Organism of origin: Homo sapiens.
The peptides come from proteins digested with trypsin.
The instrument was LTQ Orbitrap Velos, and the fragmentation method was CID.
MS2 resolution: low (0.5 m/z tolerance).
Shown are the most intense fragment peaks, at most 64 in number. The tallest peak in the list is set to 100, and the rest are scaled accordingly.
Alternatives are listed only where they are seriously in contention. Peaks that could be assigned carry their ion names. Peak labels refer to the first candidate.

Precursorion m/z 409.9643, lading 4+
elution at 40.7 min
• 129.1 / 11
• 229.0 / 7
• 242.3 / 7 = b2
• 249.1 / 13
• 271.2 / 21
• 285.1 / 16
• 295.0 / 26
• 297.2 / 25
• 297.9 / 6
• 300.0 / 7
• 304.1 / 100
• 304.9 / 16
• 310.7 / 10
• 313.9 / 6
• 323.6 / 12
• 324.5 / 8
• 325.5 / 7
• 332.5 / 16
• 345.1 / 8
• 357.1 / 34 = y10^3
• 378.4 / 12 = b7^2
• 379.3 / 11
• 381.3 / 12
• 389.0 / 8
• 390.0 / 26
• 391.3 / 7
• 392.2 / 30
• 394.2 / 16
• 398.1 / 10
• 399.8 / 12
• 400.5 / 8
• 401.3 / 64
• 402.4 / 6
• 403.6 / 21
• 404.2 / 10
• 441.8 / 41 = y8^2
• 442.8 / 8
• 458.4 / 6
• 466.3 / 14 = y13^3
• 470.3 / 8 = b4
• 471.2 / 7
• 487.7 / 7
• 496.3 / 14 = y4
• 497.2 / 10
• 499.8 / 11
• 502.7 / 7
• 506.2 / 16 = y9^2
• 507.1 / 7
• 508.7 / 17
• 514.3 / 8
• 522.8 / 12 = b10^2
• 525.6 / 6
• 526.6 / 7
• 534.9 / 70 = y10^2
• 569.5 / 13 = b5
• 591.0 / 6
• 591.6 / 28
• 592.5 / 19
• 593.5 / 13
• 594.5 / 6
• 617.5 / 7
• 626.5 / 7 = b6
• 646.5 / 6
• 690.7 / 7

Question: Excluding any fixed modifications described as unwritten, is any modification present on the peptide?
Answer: Affirmative: oxidation on M9.

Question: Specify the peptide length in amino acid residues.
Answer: 15 residues.

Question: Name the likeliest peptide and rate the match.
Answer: LKLDVGEAM[+15.9949]APPSHR
Match confidence: 0.99

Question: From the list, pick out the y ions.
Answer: y4, y8, y9, y10 and y13.

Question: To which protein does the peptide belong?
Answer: Proline-, glutamic acid- and leucine-rich protein 1 (PELP1, Q8IZL8), residues 497 to 511.